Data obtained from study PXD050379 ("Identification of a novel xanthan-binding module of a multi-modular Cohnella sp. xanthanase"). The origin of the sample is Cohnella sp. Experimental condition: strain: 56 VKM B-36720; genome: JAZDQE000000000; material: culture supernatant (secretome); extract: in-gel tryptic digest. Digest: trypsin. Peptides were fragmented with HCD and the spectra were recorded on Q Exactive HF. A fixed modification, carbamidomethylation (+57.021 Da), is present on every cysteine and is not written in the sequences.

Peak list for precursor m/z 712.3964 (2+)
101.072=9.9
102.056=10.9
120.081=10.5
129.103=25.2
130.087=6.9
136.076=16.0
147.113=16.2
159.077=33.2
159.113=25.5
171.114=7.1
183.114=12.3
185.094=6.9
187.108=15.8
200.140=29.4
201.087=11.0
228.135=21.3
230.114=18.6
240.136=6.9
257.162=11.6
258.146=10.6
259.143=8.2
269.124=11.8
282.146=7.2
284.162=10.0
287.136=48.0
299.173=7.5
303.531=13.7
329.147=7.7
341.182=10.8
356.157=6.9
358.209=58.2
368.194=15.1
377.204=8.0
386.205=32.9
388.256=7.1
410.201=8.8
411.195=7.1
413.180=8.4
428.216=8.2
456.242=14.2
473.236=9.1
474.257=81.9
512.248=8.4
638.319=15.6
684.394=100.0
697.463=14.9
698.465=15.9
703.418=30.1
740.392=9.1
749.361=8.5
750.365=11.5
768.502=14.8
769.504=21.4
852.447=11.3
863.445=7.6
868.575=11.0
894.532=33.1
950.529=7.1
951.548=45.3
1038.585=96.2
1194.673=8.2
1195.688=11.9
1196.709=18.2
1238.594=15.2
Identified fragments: 684.394 y6+, 1038.585 y10+, 474.257 y4+, 358.209 a5+, 287.136 b4+, 951.548 y9+, 159.077 b2+, 894.532 y8+, 386.205 b5+, 159.113 int VS-CO, 129.103 y1-H2O+, 228.135 int AGV, 230.114 b3+, 147.113 y1+, 187.108 int VS, 368.194 b5-H2O+, 456.242 y4-H2O+, 269.124 b4-H2O+, 102.056 E immonium, 341.182 int VSGP, 258.146 y2-H2O+, 473.236 b6+, 740.392 b9+, 512.248 b7-H2O+, 259.143 a4+, 1194.673 y12+, 377.204 y3+, 950.529 b11+, 130.087 y1-NH3+
Putative peptide: TGAGVSGPIPLPTEK
Assignment confidence: very high
Modifications: none; Calculated monoisotopic mass: 1422.7718 Da; Explained intensity: 65%; Bonds covered: 10 of 14; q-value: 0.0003; Measured neutral mass: 1422.778 Da; Residues whose order the peaks leave open: T1-G2, P8-I9, P10-L11, T13-E14